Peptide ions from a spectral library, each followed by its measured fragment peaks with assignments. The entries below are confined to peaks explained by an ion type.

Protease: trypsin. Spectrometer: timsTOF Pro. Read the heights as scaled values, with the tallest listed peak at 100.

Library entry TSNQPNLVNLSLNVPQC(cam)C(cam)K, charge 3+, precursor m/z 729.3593
mz:303.129 ab:2 b3
mz:325.184 ab:4 int PNL
mz:346.645 ab:5 y5++
mz:431.184 ab:4 b4
mz:467.170 ab:10 y3
mz:538.300 ab:5 int PNLVN
mz:546.174 ab:3 int PQC(cam)C(cam)
mz:577.222 ab:3 y4-H2O
mz:578.201 ab:5 y4-NH3
mz:595.233 ab:3 y4
mz:625.252 ab:1 b6-NH3
mz:642.283 ab:7 b6
mz:651.382 ab:5 int PNLVNL
mz:675.254 ab:2 y5-NH3
mz:692.282 ab:100 y5
mz:727.374 ab:1 a7
mz:738.338 ab:6 b7-NH3
mz:755.366 ab:10 b7
mz:791.352 ab:8 y6
mz:837.409 ab:4 b8-NH3
mz:869.442 ab:2 y15-H2O++
mz:888.368 ab:1 y7-NH3
mz:905.393 ab:22 y7
mz:940.483 ab:2 a9
mz:951.444 ab:3 b9-NH3
mz:968.477 ab:11 b9
mz:1018.475 ab:9 y8
mz:1081.560 ab:2 b10
mz:1105.513 ab:10 y9
mz:1150.578 ab:12 b11-H2O
mz:1332.642 ab:3 y11
Assignment confidence: firm